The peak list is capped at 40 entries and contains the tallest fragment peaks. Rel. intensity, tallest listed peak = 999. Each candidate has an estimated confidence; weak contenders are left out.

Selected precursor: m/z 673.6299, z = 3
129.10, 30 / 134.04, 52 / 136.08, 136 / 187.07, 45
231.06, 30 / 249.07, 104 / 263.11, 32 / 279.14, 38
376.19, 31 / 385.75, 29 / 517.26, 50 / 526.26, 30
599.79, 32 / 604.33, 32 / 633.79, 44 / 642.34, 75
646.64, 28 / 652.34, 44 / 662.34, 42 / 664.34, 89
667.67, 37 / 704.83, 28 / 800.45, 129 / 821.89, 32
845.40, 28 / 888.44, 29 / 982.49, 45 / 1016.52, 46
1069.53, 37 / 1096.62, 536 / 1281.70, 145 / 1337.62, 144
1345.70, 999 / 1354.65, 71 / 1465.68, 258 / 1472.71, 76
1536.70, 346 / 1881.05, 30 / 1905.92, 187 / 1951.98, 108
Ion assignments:
| m/z | ion |
|---|---|
| 134.04 | y1 +D |
| 249.07 | y2 +D |
| 633.79 | b10++ |
| 1337.62 | b11 +A |
| 1465.68 | b12 +Q |
| 1536.70 | b13 +A |
| 231.06 | y2-H2O |
| 1472.71 | b13-CH4SO |
| 136.08 | imm Y |
Ranking:
  ANKRM[Oxidation]VEYEEAQAYADD: 90%
PTMs: oxidation on M5; Formula: C84H127N23O33S; Theoretical neutral mass: 2017.8687 Da; Precursor mass error: -0.4 ppm; From protein: Ras-related protein Rab-5B (RAB5B, P61020); Position in protein: 138-154; Taxon: Homo sapiens; Order not shown by the fragments: A1-E10, Y14-A15

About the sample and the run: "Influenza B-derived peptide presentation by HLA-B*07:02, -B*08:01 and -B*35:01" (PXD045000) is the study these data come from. Material from Homo sapiens was analysed. The sample: strain: C1R.B*07:02; material: B-lymphoblastoid cells; genotype: transfected with HLA-B*07:02; treatment: uninfected; extract: HLA class I peptides immunopurified with W6/32 antibody; fraction: pool 3. Digestion protocol: none (no protease). The data come from Q Exactive.